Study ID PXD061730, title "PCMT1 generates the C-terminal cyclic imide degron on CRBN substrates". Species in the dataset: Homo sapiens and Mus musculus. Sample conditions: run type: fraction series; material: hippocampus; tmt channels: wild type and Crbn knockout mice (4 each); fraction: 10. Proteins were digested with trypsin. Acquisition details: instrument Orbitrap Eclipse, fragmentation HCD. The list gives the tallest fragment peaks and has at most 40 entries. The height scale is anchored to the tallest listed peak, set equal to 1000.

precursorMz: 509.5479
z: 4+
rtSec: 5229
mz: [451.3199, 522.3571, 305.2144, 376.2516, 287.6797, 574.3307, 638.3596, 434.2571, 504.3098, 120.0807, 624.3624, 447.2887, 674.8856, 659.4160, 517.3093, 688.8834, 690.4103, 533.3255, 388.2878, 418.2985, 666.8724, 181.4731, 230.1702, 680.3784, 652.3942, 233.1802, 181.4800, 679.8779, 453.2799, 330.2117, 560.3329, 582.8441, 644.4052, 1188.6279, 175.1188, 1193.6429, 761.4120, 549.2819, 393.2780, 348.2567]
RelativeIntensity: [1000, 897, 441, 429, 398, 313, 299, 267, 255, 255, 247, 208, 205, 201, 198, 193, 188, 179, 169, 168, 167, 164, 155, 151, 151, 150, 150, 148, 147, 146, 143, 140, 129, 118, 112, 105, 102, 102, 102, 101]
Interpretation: (+304.21)-LSRPFQNQTHAK(+304.21) (99%)
PTMs: a TMTpro tag on the N-terminus and a TMTpro tag on K12 | Precursor error: +0.2 ppm | Bonds covered: 8 of 11 | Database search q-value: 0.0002 | Observed mass: 2034.162 Da
Interpreted peaks: 451.3199 -> y1+; 522.3571 -> y2+; 659.4160 -> y3+; 330.2117 -> y3++; 418.2985 -> b1+; 453.2799 -> b5++; 517.3093 -> b6++; 574.3307 -> b7++; 638.3596 -> b8++; 688.8834 -> b9++; 644.4052 -> b3-NH3+; 679.8779 -> b9-H2O++; 120.0807 -> F immonium; 305.2144 -> whole tag; 680.3784 -> b9-H2O++ iso1